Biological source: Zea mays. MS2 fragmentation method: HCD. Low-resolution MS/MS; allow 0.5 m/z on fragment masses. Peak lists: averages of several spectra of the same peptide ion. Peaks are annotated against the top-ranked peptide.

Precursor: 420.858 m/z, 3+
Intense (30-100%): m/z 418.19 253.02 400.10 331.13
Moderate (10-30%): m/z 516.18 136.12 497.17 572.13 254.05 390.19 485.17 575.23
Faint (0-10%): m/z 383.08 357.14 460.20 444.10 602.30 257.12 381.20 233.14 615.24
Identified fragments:
  331.13 y3
  418.19 y4
  602.30 y6
  253.02 b2
  400.10 b3
  572.13 b5
  497.17 b4-H2O
Leading candidate: DHFDGSSPSVGR
Confidence: secure, 99%
Could also be: none
Mods: none; Molecular formula: C52H77N17O20; Calculated monoisotopic mass: 1259.5531 Da; Bond coverage: 6 of 11; Order not fixed by the main ion series: D1-H2, D4-G5, S7-P8, V10-R12